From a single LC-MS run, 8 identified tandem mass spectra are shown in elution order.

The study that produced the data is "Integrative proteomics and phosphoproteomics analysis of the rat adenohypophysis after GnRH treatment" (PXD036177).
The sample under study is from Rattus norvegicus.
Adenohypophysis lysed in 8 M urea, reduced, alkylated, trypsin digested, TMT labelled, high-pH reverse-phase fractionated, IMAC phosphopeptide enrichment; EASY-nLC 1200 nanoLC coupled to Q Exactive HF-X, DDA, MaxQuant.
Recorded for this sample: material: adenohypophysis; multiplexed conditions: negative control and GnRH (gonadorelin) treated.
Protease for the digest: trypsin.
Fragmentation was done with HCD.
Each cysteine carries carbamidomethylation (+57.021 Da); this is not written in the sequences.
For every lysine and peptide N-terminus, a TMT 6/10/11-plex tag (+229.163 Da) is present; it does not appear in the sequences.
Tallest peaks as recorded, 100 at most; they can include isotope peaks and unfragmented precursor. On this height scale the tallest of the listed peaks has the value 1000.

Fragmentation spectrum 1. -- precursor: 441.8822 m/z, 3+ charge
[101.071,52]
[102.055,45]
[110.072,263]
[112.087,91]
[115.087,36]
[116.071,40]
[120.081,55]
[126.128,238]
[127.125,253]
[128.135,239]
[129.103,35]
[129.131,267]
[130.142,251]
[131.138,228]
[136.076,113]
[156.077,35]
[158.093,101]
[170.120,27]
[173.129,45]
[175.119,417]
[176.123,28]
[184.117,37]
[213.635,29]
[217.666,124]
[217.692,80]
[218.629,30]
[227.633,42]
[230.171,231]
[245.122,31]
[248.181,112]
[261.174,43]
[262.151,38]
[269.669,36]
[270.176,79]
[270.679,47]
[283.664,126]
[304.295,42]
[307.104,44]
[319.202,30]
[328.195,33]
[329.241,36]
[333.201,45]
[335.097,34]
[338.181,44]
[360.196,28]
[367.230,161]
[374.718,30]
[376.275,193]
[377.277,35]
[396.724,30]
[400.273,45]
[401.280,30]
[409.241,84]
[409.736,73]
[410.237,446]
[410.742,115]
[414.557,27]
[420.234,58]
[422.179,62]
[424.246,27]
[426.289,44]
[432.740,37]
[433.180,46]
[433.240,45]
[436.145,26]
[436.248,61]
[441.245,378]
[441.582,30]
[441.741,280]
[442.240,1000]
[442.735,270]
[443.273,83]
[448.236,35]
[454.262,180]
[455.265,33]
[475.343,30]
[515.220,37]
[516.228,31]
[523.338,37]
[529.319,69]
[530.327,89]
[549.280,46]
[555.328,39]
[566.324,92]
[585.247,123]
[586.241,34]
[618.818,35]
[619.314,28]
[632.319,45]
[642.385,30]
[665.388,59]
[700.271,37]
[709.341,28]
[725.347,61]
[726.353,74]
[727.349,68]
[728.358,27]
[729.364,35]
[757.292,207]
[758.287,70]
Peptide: HSIGDYCSR (very high, 99%)
Mods: only the fixed ones
Chemical formula: C52[13C]4H87N16[15N]O18S
Calculated monoisotopic mass: 1322.6240 Da
Mass error: +0.6 ppm
Bond coverage: 8 of 8
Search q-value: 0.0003
Order not fixed by the main ion series: none
Annotation: immonium H = 110.072, immonium R-17 = 112.087, reporter = 126.128, reporter = 127.125, reporter = 128.135, reporter = 129.131, reporter = 130.142, reporter = 131.138, immonium Y = 136.076, y1-17 = 158.093, y1 = 175.119, y1 isotope = 176.123, b1^2+ = 184.117, b2-18^2+ = 218.629, b2^2+ = 227.633, whole tag = 230.171, y2-17 = 245.122, y2 = 262.151, b1 = 367.230, y3 = 422.179, b2-18 = 436.248, b2 = 454.262, b2 isotope = 455.265, y4 = 585.247, y5 = 700.271, y6 = 757.292

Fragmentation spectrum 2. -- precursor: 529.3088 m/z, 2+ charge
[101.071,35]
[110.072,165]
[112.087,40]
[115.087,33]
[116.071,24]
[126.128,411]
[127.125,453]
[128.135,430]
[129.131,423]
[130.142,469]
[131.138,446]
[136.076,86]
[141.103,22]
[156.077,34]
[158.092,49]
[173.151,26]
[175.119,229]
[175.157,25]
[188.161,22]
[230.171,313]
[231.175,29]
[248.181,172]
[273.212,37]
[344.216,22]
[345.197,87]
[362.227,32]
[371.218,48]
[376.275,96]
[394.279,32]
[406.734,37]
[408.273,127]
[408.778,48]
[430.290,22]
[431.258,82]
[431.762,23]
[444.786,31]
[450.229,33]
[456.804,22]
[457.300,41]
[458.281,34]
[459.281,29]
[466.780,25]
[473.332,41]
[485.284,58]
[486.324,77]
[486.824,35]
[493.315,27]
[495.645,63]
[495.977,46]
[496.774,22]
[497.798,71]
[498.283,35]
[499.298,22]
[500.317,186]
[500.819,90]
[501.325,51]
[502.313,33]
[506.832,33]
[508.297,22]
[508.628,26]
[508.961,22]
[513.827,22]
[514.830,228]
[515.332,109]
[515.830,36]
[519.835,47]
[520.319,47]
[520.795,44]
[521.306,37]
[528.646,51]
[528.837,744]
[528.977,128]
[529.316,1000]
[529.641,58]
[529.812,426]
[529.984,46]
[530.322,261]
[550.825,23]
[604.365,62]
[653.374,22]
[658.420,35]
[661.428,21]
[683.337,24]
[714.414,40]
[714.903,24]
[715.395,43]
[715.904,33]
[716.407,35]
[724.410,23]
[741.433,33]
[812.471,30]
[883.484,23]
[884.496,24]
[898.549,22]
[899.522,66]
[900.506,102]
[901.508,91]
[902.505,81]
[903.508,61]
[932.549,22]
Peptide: NIFHAAR (very high, 99%)
Mods: only the fixed ones
Chemical formula: C45[13C]4H77N14[15N]O11
Calculated monoisotopic mass: 1056.6032 Da
Mass error: -0.1 ppm
Bond coverage: 6 of 6
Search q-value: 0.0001
Order not fixed by the main ion series: none
Annotation: immonium H = 110.072, immonium R-17 = 112.087, reporter = 126.128, reporter = 127.125, reporter = 128.135, reporter = 129.131, reporter = 130.142, reporter = 131.138, y1-17 = 158.092, y1 = 175.119, whole tag = 230.171, whole tag isotope = 231.175, b1 = 344.216, b4^2+ = 371.218, b5^2+ = 406.734, b2 = 457.300, prec-17^2+ = 520.795, prec^2+ = 529.316, b3 = 604.365, y6 = 714.414, b4-17 = 724.410, b4 = 741.433, b5 = 812.471, b6 = 883.484

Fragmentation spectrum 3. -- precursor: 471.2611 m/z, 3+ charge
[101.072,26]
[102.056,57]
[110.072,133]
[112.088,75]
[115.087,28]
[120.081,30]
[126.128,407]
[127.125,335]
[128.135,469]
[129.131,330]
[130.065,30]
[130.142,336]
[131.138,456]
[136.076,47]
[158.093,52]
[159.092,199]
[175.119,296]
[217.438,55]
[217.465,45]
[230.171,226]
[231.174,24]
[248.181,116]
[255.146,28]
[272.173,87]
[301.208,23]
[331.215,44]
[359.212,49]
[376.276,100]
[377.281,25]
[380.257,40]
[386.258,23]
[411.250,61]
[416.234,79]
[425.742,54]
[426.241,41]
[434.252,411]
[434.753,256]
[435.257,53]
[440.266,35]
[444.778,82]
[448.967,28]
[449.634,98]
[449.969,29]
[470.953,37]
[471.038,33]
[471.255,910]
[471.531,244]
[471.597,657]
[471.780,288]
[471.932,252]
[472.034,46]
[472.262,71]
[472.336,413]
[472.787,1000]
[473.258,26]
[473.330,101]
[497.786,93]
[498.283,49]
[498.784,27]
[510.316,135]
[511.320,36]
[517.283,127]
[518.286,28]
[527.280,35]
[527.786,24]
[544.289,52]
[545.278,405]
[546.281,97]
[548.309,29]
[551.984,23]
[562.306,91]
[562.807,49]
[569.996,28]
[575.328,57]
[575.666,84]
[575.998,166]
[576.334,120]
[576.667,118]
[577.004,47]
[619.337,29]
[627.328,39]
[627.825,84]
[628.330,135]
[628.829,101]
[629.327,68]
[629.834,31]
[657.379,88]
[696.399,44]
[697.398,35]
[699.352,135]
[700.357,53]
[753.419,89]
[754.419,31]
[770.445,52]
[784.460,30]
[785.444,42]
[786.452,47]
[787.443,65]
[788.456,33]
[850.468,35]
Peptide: EGEPGWVRPR (very high, 99%)
Mods: only the fixed ones
Chemical formula: C60[13C]4H99N18[15N]O17
Calculated monoisotopic mass: 1410.7571 Da
Mass error: +3.1 ppm
Bond coverage: 7 of 9
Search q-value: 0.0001
Order not fixed by the main ion series: W6-R8
Annotation: immonium E = 102.056, immonium R-17 = 112.088, reporter = 126.128, reporter = 127.125, reporter = 128.135, reporter = 129.131, reporter = 130.142, reporter = 131.138, y1-17 = 158.093, immonium W = 159.092, y1 = 175.119, whole tag = 230.171, whole tag isotope = 231.174, y2-17 = 255.146, y2 = 272.173, a1 = 331.215, b1 = 359.212, y3-17 = 411.250, b2 = 416.234, y7-17^2+ = 425.742, y7-17^2+ isotope = 426.241, y7^2+ = 434.252, y7^2+ isotope = 434.753, y7^2+ 2nd isotope = 435.257, y4-17 = 510.316, y4-17 isotope = 511.320, a3 = 517.283, a3 isotope = 518.286, y9^2+ = 527.280, y9^2+ isotope = 527.786, b3 = 545.278, b3 isotope = 546.281, b9^2+ = 619.337, y5-17 = 696.399, y5-17 isotope = 697.398, b5 = 699.352, b5 isotope = 700.357, y6-17 = 753.419, y6-17 isotope = 754.419, y6 = 770.445, y7-17 = 850.468

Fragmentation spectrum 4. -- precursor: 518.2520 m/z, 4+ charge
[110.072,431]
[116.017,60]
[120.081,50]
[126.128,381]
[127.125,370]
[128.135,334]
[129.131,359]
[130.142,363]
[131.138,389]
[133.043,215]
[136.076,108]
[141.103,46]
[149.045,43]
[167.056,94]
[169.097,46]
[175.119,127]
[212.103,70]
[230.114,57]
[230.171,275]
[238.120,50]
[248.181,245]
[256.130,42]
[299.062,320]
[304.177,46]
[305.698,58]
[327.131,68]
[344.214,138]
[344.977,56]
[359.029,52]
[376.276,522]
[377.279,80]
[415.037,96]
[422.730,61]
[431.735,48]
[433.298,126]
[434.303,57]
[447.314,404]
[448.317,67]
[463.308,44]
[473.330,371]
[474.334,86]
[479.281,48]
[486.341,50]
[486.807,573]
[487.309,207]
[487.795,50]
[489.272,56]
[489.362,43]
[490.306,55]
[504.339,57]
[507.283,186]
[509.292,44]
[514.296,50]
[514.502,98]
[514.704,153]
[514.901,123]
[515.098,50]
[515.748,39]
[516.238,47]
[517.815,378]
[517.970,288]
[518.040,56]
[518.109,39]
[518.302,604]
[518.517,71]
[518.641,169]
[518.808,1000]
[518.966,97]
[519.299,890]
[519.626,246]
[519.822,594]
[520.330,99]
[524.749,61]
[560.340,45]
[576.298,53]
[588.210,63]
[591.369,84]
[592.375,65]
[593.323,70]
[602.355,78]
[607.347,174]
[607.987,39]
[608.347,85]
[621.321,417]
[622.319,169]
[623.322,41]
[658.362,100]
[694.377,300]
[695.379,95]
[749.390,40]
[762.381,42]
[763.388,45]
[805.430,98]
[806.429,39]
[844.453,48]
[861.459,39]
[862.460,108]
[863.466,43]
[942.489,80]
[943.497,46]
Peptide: NYNPNDTCPASCAK (very high, 99%)
Mods: only the fixed ones
Chemical formula: C80[13C]8H138N22[15N]2O29S2
Calculated monoisotopic mass: 2068.9712 Da
Mass error: +3.7 ppm
Bond coverage: 8 of 13
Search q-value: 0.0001
Order not fixed by the main ion series: P4-C8, P9-A10
Annotation: reporter = 126.128, reporter = 127.125, reporter = 128.135, reporter = 129.131, reporter = 130.142, reporter = 131.138, immonium C(cam) = 133.043, immonium Y = 136.076, whole tag = 230.171, int. PAS-18 = 238.120, int. PAS = 256.130, y3^2+ = 304.177, int. PND = 327.131, b1 = 344.214, y1 = 376.276, y1 isotope = 377.279, y6-18^2+ = 422.730, y6^2+ = 431.735, y2 = 447.314, y2 isotope = 448.317, a2 = 479.281, b2-18 = 489.272, b2 = 507.283, int. PNDTC = 588.210, a3 = 593.323, y3 = 607.347, y3 isotope = 608.347, b3 = 621.321, b3 isotope = 622.319, b3 2nd isotope = 623.322, y4 = 694.377, y4 isotope = 695.379, y6-18 = 844.453, y6 = 862.460, y6 isotope = 863.466

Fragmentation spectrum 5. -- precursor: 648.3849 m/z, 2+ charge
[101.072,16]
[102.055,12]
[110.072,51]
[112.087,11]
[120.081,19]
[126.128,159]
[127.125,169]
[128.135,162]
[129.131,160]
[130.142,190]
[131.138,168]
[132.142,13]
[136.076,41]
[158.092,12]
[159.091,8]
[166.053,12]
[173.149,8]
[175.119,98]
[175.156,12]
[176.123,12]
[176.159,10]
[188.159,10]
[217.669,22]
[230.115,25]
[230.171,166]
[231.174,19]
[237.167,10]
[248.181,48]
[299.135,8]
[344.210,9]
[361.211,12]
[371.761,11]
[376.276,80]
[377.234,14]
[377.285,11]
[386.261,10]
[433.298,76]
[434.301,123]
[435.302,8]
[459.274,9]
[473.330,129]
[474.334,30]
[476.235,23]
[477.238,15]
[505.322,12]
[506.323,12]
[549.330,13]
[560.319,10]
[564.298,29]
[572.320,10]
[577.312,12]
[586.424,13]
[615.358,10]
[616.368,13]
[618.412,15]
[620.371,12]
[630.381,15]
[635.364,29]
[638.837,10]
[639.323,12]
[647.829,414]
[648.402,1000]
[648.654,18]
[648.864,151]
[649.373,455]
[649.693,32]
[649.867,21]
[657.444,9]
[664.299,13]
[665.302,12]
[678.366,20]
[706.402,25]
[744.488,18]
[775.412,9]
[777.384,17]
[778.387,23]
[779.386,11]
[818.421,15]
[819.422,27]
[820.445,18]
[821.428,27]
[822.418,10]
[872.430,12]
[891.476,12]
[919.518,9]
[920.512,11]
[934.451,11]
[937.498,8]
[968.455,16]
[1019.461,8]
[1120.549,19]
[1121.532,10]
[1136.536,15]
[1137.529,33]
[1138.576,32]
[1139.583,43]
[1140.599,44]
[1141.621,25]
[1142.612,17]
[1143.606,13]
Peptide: FVSDIEK (high, 90%)
Mods: only the fixed ones
Chemical formula: C54[13C]8H100N10[15N]2O17
Calculated monoisotopic mass: 1294.7538 Da
Mass error: +1.1 ppm
Bond coverage: 5 of 6
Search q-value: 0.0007
Order not fixed by the main ion series: S3-D4
Annotation: immonium E = 102.055, immonium F = 120.081, reporter = 126.128, reporter = 127.125, reporter = 128.135, reporter = 129.131, reporter = 130.142, reporter = 131.138, reporter isotope = 132.142, whole tag = 230.171, whole tag isotope = 231.174, y1 = 376.276, b1 = 377.234, y2 = 505.322, y3 = 618.412, b4 = 678.366, y5 = 820.445, y6 = 919.518

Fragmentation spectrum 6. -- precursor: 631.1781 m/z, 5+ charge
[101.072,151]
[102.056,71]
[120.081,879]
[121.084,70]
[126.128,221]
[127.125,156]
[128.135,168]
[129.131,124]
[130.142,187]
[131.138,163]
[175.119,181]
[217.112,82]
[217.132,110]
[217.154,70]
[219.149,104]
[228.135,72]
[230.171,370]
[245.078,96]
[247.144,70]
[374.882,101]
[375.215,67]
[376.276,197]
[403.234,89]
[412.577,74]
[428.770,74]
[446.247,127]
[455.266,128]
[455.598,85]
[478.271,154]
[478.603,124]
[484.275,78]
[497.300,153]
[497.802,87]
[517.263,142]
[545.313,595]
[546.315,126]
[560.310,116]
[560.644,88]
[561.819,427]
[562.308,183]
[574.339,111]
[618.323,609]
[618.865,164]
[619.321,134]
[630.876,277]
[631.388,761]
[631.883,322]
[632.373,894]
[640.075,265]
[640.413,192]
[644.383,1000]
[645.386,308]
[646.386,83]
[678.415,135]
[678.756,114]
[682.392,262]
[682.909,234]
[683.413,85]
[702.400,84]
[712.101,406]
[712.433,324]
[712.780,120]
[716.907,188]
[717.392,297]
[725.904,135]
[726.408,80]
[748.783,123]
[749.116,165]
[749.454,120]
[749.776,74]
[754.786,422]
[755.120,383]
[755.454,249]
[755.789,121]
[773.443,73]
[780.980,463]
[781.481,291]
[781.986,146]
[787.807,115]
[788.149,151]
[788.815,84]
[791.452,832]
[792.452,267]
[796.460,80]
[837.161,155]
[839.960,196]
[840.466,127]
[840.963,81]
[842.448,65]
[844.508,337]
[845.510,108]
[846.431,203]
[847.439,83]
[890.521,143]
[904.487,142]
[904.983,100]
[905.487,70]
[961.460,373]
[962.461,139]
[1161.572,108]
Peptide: ESVVFVQTDKPVYKPGQSVK (very high, 99%)
Mods: only the fixed ones
Chemical formula: C134[13C]16H243N29[15N]4O39
Calculated monoisotopic mass: 3150.8464 Da
Mass error: +2.4 ppm
Bond coverage: 11 of 19
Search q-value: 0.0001
Order not fixed by the main ion series: E1-S2, P11-K14, P15-V19
Annotation: immonium Q = 101.072, immonium E = 102.056, immonium F = 120.081, immonium F isotope = 121.084, reporter = 126.128, reporter = 127.125, reporter = 128.135, reporter = 129.131, reporter = 130.142, reporter = 131.138, int. VF-28 = 219.149, int. VQ = 228.135, whole tag = 230.171, int. VF = 247.144, y1 = 376.276, b2 = 446.247, b3 = 545.313, b3 isotope = 546.315, int. TDK = 574.339, y11^3+ = 640.075, y11^3+ isotope = 640.413, b4 = 644.383, b4 isotope = 645.386, b4 2nd isotope = 646.386, y12^3+ = 678.415, y12^3+ isotope = 678.756, int. QTDK = 702.400, y13^3+ = 712.101, y13^3+ isotope = 712.433, y14^3+ = 754.786, y14^3+ isotope = 755.120, y14^3+ 2nd isotope = 755.454, y14^3+ 3rd isotope = 755.789, b5-18 = 773.443, y10^2+ = 780.980, y10^2+ isotope = 781.481, y10^2+ 2nd isotope = 781.986, y15^3+ = 787.807, b5 = 791.452, b5 isotope = 792.452, b10^2+ = 796.460, y6 = 844.508, y6 isotope = 845.510, b6 = 890.521

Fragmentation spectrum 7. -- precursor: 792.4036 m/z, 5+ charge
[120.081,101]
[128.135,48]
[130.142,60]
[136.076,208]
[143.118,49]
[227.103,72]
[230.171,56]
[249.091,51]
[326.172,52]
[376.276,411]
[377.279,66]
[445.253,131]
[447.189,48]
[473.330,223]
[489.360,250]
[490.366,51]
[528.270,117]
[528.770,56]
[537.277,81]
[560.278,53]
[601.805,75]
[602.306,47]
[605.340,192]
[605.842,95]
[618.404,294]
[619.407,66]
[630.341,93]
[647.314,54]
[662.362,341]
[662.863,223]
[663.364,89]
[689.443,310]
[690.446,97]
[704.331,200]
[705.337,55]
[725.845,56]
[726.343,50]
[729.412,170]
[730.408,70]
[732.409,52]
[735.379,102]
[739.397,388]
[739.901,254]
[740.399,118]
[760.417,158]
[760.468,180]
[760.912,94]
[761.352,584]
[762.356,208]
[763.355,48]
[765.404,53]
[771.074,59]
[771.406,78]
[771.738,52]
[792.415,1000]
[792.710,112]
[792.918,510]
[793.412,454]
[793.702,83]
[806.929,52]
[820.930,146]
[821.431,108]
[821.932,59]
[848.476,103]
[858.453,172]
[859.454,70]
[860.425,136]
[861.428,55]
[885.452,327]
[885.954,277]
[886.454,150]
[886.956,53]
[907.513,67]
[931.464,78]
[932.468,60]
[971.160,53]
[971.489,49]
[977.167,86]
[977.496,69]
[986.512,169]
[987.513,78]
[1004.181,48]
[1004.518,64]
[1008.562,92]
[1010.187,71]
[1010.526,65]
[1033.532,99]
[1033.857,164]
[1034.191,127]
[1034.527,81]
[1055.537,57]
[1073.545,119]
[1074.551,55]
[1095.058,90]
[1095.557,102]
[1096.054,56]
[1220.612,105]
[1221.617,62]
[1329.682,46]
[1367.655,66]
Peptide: KCFSIDNPGYEPEVVAVHPGGDTVAVGGSDGNVR (very high, 99%)
Mods: only the fixed ones
Chemical formula: C166[13C]8H271N45[15N]2O56S
Calculated monoisotopic mass: 3956.9733 Da
Mass error: +2.1 ppm
Bond coverage: 12 of 33
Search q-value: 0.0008
Order not fixed by the main ion series: K1-D6, P8-G9, P12-V24, G31-R34
Annotation: immonium F = 120.081, reporter = 128.135, reporter = 130.142, immonium Y = 136.076, whole tag = 230.171, int. PEV = 326.172, y4 = 445.253, int. PGYE = 447.189, y5 = 560.278, b6^2+ = 605.340, b6^2+ isotope = 605.842, y6 = 647.314, b7^2+ = 662.362, b7^2+ isotope = 662.863, b7^2+ 2nd isotope = 663.364, y7 = 704.331, y7 isotope = 705.337, b9^2+ = 739.397, b9^2+ isotope = 739.901, b9^2+ 2nd isotope = 740.399, y8 = 761.352, y8 isotope = 762.356, y8 2nd isotope = 763.355, b10^2+ = 820.930, b10^2+ isotope = 821.431, b10^2+ 2nd isotope = 821.932, y9 = 860.425, y9 isotope = 861.428, b11^2+ = 885.452, b11^2+ isotope = 885.954, b11^2+ 2nd isotope = 886.454, b11^2+ 3rd isotope = 886.956, y10 = 931.464, y10 isotope = 932.468, b25^3+ = 1033.532, y23^2+ = 1095.058, y23^2+ isotope = 1095.557, y23^2+ 2nd isotope = 1096.054
Looks chimeric with: NATNVEQSFM[Oxidation]TM[Oxidation]AAEIK/3 at m/z 792.41, with y1 = 376.276, y2 = 489.360, y3 = 618.404, b4 = 630.341, y4 = 689.443, b5 = 729.412, b6 = 858.453, y6 = 907.513, b7 = 986.512, y7 = 1008.562, b8 = 1073.545, b9 = 1220.612, b10 = 1367.655

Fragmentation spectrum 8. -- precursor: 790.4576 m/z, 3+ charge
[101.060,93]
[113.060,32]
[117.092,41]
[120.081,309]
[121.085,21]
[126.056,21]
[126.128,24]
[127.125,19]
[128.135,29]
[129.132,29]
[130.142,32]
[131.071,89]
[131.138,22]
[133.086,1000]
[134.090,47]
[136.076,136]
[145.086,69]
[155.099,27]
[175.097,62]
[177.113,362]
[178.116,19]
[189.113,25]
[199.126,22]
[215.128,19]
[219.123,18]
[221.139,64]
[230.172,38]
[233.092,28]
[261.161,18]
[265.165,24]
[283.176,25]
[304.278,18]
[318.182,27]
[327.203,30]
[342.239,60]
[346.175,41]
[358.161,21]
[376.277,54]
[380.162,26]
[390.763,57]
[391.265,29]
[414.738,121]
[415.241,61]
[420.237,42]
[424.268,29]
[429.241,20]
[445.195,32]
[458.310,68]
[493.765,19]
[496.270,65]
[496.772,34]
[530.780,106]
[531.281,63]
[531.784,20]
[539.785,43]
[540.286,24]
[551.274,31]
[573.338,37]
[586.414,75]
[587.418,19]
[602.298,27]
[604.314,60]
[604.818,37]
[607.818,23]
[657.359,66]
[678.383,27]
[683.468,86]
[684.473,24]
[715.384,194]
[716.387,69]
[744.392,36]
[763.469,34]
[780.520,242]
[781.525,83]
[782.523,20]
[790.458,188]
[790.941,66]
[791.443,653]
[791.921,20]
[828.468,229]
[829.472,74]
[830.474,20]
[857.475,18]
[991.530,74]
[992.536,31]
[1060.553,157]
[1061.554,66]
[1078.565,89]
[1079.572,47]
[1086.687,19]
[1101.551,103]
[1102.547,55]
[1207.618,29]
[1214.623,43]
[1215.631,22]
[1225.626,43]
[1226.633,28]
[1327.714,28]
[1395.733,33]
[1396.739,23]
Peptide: GCPLSLEDLLYVPPPLK (very high, 99%)
Mods: only the fixed ones
Chemical formula: C105[13C]8H183N21[15N]2O29S
Calculated monoisotopic mass: 2368.3482 Da
Mass error: +1.2 ppm
Bond coverage: 10 of 16
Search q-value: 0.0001
Order not fixed by the main ion series: G1-L4, E7-D8, Y11-V12, P15-L16
Annotation: reporter = 126.128, reporter = 127.125, reporter = 128.135, reporter = 129.132, reporter = 130.142, reporter = 131.138, immonium Y = 136.076, whole tag = 230.172, y4^2+ = 342.239, y1 = 376.277, y5^2+ = 390.763, y5^2+ isotope = 391.265, y3 = 586.414, y3 isotope = 587.418, b4 = 657.359, y4 = 683.468, y4 isotope = 684.473, b5 = 744.392, y5 = 780.520, y5 isotope = 781.525, y5 2nd isotope = 782.523, prec^3+ = 790.458, b6 = 857.475, b8 = 1101.551, b8 isotope = 1102.547, b9 = 1214.623, b9 isotope = 1215.631, b10 = 1327.714